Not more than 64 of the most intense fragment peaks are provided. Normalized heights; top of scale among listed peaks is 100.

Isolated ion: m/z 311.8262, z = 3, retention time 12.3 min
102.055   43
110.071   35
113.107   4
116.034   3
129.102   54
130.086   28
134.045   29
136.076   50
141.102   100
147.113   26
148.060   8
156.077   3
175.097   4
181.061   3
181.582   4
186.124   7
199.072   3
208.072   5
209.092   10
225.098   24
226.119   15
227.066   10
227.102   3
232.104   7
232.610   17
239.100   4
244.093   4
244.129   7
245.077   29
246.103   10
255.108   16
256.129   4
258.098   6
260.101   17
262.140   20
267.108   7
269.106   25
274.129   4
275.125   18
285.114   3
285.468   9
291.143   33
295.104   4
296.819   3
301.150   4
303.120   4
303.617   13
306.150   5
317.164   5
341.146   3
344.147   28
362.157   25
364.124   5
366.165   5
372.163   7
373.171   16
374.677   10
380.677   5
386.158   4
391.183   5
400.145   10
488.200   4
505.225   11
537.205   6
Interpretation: [Carbamidomethyl]-KDKNEDK
Probability correct: 0.80
Could also be: K[Carbamidomethyl]DKNEDK [0.05]
Neutral mass: 932.457 Da
Peak labels, taking the likeliest candidate:
147.113: y1
262.140: y2
391.183: y3
505.225: y4
317.164: y5++
374.677: y6++
186.124: b1
301.150: b2
129.102: y1-H2O
130.086: y1-NH3
244.129: y2-H2O
373.171: y3-H2O
488.200: y4-NH3
366.165: y6-NH3++
306.150: parent-NH3+++
102.055: imm(E)

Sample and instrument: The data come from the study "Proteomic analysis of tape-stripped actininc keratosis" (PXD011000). Material from Homo sapiens was analysed. Sample conditions: material: skin stratum corneum (tape strip); clinical group: actinic keratosis lesion. The peptides result from digestion with trypsin. Setup: Q Exactive, HCD.